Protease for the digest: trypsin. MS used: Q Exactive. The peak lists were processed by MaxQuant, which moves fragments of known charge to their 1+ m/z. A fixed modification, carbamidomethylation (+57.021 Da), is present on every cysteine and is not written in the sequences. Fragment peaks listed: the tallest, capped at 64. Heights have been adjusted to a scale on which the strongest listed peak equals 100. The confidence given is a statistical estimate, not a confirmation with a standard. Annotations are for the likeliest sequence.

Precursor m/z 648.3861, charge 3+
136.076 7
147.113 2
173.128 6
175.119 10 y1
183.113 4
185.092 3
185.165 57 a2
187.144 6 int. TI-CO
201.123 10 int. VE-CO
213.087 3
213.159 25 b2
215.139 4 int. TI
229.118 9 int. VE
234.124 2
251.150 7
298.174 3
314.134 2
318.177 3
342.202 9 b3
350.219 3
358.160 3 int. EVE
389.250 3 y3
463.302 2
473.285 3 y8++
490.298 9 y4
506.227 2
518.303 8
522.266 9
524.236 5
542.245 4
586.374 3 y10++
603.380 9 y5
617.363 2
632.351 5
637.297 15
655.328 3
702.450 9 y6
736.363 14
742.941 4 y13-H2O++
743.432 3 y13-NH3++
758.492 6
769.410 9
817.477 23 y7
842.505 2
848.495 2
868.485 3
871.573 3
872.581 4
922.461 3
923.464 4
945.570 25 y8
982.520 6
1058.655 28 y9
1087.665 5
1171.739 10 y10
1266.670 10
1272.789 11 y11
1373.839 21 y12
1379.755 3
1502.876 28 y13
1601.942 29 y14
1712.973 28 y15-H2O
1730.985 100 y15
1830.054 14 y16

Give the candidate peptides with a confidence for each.
LVEVETTILKDVITTLR
Reliability: high